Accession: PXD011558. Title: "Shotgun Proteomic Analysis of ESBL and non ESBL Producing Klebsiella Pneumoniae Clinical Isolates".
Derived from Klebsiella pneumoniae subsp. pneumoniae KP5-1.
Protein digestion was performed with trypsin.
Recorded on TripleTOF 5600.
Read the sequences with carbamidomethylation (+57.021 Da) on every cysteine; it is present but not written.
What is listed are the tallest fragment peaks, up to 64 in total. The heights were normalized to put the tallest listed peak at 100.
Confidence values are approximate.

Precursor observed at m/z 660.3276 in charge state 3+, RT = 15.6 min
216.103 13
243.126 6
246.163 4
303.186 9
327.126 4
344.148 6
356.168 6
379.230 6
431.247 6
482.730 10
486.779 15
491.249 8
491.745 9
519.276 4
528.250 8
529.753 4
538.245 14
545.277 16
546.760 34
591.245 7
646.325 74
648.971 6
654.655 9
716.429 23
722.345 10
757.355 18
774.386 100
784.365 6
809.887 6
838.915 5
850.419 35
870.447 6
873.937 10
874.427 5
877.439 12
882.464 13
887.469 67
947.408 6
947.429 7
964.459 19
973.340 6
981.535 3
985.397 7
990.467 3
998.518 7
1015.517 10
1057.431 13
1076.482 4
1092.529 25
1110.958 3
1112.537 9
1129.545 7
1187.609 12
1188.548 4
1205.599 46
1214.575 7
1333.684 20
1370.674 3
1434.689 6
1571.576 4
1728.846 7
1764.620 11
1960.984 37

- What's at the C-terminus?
  The residue is arginine (R).

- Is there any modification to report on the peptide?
  No.

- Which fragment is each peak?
    303.186 y2 +QR
  431.247 y3 +Q
  545.277 y4 +N
  646.325 y5 +T
  774.386 y6 +Q
  887.469 y7 +L
  1015.517 y8 +Q
  1129.545 y9 +N
  1370.674 y11 +LQ
  882.464 y14++ +QQH
  216.103 b2 +SQ
  344.148 b3 +Q
  722.345 b6 +QHL
  850.419 b7 +Q
  964.459 b8 +N
  482.730 b8++
  1092.529 b9 +Q
  546.760 b9++
  1205.599 b10 +L
  1333.684 b11 +Q
  1434.689 b12 +T
  838.915 b14++ +NQ
  528.250 y4-NH3
  757.355 y6-NH3
  870.447 y7-NH3
  998.518 y8-NH3
  1112.537 y9-NH3
  809.887 y13-NH3++
  873.937 y14-NH3++
  327.126 b3-NH3
  591.245 b5-H2O
  947.429 b8-NH3
  538.245 b9-NH3++
  1187.609 b10-H2O
  1188.548 b10-NH3
  654.655 precursor-NH3+++
  874.427 y14-NH3++ isotope

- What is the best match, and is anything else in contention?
    SQQQHLQNQLQTNQQR, probability 99%

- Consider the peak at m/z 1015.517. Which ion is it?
  m/z 1015.517 is identified as y8, representing the last 8 residues (QLQTNQQR), charge 1+.

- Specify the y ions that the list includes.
  y2, y3, y4, y5, y6, y7, y8, y9, y11 and y14.

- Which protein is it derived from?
  DUF2756 family protein (J4730_27755, A0A939SNC0), residues 64 to 79 (other genes whose proteins hold it: 13).

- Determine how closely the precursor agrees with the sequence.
  Since the calculated m/z is 660.3316, the error works out to -6.0 ppm.